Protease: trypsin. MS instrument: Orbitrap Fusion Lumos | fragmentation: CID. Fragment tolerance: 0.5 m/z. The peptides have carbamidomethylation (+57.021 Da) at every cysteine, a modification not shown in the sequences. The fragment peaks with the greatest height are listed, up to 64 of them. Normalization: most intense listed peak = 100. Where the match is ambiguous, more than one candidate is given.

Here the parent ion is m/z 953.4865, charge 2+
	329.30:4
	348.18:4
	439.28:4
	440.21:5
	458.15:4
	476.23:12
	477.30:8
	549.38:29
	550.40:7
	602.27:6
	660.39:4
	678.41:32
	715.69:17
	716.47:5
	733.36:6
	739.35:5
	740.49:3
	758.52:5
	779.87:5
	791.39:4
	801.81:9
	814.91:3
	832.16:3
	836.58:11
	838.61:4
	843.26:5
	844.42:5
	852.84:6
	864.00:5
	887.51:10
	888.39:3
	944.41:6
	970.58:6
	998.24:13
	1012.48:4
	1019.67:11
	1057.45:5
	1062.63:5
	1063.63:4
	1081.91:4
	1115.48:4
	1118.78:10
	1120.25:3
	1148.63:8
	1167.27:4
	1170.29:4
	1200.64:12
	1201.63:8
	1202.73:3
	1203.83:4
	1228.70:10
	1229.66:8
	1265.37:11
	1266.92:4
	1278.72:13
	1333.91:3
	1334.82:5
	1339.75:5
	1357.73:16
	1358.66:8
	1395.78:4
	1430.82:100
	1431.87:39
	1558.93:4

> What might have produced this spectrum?
#1 SFIQPGQEDLLEPYAAK | high, 99%

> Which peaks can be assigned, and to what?
1430.82 y13
1431.87 y13 isotope
678.41 y6
549.38 y5
1357.73 b12
1200.64 a11
476.23 b4
1019.67 y9
836.58 y15^2
887.51 b8
1228.70 b11
1358.66 b12 isotope
1229.66 b11 isotope
1148.63 y10
550.40 y5 isotope
1339.75 b12-H2O
758.52 b7
660.39 y6-H2O
791.39 y7
348.18 b3
1115.48 b10
1558.93 y14
888.39 b8 isotope

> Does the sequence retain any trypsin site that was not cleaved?
None present.